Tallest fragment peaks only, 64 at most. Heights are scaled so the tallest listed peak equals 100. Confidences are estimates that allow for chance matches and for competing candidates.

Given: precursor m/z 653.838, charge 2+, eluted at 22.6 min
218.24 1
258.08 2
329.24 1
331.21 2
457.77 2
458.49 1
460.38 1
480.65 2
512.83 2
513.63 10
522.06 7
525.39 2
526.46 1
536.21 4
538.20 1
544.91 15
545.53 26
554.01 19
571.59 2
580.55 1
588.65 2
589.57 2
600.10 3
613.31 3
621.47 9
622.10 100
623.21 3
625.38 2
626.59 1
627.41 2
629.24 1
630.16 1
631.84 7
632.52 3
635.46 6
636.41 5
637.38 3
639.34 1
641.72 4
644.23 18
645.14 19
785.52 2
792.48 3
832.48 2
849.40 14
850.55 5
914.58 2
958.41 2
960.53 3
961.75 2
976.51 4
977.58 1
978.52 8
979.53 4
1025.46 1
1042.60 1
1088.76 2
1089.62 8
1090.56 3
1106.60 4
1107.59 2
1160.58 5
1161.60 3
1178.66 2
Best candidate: TVQEGGM[Oxidation]KELAK (99%)
PTMs: oxidation on M7
Formula: C54H95N15O20S
Matched intensity: 29%
Cleavage: one end was not made by the enzyme
Stretches of unproven order: T1-V2, G6-E9, L10-A11
Ion assignments:
| m/z | ion |
|---|---|
| 554.01 | y10++ |
| 645.14 | parent-H2O++ |
| 544.91 | y10-H2O++ |
| 849.40 | y8 |
| 978.52 | y9 |
| 850.55 | y8 iso1 |
| 1160.58 | b11 |
| 976.51 | b9 |
| 1106.60 | y10 |
| 979.53 | y9 iso1 |
| 960.53 | y9-H2O |
| 792.48 | y7 |
| 1161.60 | b11 iso1 |
| 1107.59 | y10 iso1 |
| 977.58 | b9 iso1 |

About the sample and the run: Source species: Magallana gigas. Experimental condition: material: gill mitochondria. The proteins had been digested by trypsin. Fragmentation | CID. The fragment scans are low resolution (about ±0.5 m/z).